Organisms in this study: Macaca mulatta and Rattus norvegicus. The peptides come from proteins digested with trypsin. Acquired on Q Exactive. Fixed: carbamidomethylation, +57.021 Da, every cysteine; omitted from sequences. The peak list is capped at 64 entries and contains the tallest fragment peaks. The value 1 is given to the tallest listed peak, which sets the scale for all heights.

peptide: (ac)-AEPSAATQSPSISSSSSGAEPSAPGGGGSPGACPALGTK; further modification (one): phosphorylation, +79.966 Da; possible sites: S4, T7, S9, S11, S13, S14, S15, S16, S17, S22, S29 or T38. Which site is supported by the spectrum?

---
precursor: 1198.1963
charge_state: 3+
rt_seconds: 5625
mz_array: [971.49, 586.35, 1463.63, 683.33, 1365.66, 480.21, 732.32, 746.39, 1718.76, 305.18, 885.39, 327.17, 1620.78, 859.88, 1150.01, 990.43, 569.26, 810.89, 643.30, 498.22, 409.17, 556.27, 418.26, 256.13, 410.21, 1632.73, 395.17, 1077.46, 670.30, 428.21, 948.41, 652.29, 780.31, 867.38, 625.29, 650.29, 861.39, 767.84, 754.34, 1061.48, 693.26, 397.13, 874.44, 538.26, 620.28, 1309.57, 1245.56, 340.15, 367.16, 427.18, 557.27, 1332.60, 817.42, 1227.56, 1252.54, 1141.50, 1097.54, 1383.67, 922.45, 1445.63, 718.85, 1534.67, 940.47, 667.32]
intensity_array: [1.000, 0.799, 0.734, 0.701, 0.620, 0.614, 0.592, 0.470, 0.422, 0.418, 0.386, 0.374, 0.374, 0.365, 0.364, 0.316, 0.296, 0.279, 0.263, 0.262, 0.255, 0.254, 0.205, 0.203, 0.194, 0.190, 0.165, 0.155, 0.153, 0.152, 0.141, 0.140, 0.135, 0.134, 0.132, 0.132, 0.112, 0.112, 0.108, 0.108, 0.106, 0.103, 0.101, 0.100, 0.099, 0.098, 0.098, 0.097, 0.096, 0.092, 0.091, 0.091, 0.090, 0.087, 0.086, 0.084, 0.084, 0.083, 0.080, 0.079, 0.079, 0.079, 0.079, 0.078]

The modification resides on S29; written in full, (ac)-AEPSAATQSPSISSSSSGAEPSAPGGGGS(ph)PGACPALGTK. The evidence from y16^2 at 732.32, y17^2 at 767.84 and y16 at 1463.63 fits S29 and not S22. Fits S29, not T38: y6 at 586.35, y7 at 746.39 and y10 at 971.49. Checked against y16^2 at 732.32, y16 at 1463.63 and y19 at 1718.76: S29 fits, no fit for S17.

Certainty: 99%
Fragment ions:
256.13  internal-PSA
305.18  y3
327.17  internal-PSAA
340.15  b3
409.17  b4-H2O
418.26  y4
427.18  b4
428.21  internal-PSAAT
480.21  b5-H2O
498.22  b5
556.27  internal-PSAATQ
569.26  b6
586.35  y6
652.29  b7-H2O
670.30  b7
683.33  y16-H3PO4^2
718.85  y17-H3PO4^2
732.32  y16^2
746.39  y7
767.84  y17^2
810.89  y19-H3PO4^2
817.42  y8
859.88  y19^2
867.38  b9-H2O
874.44  y9
885.39  b9
971.49  y10
1097.54  y12-H3PO4
1252.54  y13
1309.57  y14
1365.66  y16-H3PO4
1445.63  y16-H2O
1463.63  y16
1534.67  y17
1620.78  y19-H3PO4
1718.76  y19